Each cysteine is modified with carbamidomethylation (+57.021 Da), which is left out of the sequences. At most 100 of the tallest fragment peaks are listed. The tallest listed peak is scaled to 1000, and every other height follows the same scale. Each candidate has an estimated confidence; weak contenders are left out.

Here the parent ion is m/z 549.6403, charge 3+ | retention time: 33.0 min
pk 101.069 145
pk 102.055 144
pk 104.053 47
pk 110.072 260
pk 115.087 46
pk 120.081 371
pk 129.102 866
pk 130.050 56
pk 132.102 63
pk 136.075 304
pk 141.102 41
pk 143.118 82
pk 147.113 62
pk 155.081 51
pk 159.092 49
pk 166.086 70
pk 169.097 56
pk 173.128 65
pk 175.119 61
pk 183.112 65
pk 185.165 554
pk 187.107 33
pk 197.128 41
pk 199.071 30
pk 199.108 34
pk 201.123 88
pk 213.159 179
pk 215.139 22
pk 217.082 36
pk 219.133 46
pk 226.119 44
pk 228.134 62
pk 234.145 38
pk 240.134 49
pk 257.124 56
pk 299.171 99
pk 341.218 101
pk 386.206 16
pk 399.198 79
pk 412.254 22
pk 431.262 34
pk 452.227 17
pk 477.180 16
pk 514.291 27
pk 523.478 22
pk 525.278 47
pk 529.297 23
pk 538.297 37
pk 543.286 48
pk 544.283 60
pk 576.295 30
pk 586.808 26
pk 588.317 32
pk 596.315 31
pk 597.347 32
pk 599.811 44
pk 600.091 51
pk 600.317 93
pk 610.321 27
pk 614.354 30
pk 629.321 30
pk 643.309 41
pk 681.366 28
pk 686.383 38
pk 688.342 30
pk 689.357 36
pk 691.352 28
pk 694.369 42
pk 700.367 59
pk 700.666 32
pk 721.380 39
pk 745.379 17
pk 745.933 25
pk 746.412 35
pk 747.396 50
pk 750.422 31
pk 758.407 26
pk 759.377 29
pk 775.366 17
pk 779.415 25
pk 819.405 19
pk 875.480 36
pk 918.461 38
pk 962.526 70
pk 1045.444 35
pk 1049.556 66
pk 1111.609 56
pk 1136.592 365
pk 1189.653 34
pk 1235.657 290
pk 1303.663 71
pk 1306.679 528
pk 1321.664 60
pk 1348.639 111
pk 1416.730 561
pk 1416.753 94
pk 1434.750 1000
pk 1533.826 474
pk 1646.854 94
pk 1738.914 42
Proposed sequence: IVQAVSSSKERSGVSL
Match probability: 0.99
Alternatives: n/a
Modified residues: none | Bond coverage: 10 of 15 | Protein: Histone H1.1 (H1-1, P43275) | Residues: 46-61 | Species: Mus musculus | Observed mass: 1645.899 Da | Residues the ladder does not order: S8-K9, E10-V14
Peaks accounted for:
immonium Q 101.07
immonium E 102.06
y1 132.10
internal VS-H2O 169.10
a2 185.17
internal VS 187.11
y2-H2O 201.12
b2 213.16
y2 219.13
internal VQ 228.13
internal VQA 299.17
b3 341.22
b4 412.25
y10++ 525.28
y7 747.40
b15++ 758.41
y9 962.53
y10 1049.56
y11 1136.59
y12 1235.66
y13 1306.68
y14-H2O 1416.75
y14 1434.75
y15 1533.83

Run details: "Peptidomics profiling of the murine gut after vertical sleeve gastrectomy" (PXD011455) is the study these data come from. organism=Mus musculus. Sample details: extract: 80% acetonitrile supernatant, HLB solid phase extraction, reduced and alkylated peptides. No enzymatic digestion preceded the measurement of these peptides. Instrument of acquisition: Q Exactive.